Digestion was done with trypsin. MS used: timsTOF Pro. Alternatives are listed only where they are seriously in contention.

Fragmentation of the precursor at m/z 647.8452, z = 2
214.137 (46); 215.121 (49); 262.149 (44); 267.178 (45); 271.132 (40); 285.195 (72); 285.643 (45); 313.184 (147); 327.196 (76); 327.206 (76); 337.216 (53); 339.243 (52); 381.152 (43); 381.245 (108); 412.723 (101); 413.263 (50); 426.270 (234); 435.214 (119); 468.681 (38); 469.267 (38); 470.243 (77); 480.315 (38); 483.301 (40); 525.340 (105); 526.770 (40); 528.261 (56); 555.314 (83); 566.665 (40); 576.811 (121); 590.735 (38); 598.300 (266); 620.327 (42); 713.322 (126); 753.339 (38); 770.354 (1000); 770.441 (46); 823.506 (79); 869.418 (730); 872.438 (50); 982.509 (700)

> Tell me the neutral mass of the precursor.
In daltons, 1293.676, from (m/z − 1.00728) × 2.

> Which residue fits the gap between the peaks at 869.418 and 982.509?
A residue mass of 113.084, that of leucine or isoleucine (L/I), matches the observed gap of 113.091.

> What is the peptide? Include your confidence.
AAAVLVGDGAHASR 0.99

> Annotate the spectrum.
y8 = 770.354, y9 = 869.418, y10 = 982.509, y6 = 598.300, b5 = 426.270, b4 = 313.184, y7 = 713.322, y12++ = 576.811, y9++ = 435.214, b6 = 525.340, y4 = 470.243, y2 = 262.149, DGAH internal = 381.152, y8-NH3 = 753.339

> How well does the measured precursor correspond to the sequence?
Using the theoretical m/z of 647.8468, one obtains an error of -2.4 ppm.

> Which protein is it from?
von Willebrand factor type A domain protein (CCNA_02918, A0A0H3CDF5), residues 23 to 36.

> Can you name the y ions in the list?
y2, y4, y6, y7, y8, y9, y10 and y12.

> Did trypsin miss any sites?
No missed sites.